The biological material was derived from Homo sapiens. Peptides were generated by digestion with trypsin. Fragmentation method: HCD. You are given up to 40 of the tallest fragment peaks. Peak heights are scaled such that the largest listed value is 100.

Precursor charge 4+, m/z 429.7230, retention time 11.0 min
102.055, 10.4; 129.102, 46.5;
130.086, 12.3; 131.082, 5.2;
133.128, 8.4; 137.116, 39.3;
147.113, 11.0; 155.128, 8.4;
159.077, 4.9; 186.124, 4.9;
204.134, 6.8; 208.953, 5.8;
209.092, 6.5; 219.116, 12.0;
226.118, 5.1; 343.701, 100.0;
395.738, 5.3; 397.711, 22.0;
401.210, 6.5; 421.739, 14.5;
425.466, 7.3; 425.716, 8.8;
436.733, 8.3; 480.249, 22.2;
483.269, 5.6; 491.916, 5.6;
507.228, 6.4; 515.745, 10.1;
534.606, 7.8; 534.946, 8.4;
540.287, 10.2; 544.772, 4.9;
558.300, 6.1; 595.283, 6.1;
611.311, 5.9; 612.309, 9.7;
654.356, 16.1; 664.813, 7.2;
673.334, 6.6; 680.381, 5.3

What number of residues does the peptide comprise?
A total of 16 residues.

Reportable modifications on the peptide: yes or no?
No modifications to list.

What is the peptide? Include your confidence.
1. NKKQEESADARAPSGK (very strong, 99%)

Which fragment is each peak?
147.113 [y1], 204.134 [y2], 343.701 [y7²⁺], 401.210 [y8²⁺], 436.733 [y9²⁺], 480.249 [y10²⁺], 544.772 [y11²⁺], 491.916 [y14³⁺], 186.124 [b3²⁺], 515.745 [b9²⁺], 129.102 [y1-H2O], 130.086 [y1-NH3], 664.813 [y13-NH3²⁺], 226.118 [b2-NH3], 611.311 [b5-NH3], 507.228 [b9-NH3²⁺], 425.466 [parent-NH3⁴⁺], 131.082 [internal SA-CO], 159.077 [internal SA], 102.055 [Imm-E], 425.716 [parent-NH3⁴⁺ M+1]

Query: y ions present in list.
y1, y2, y7, y8, y9, y10, y11 and y14.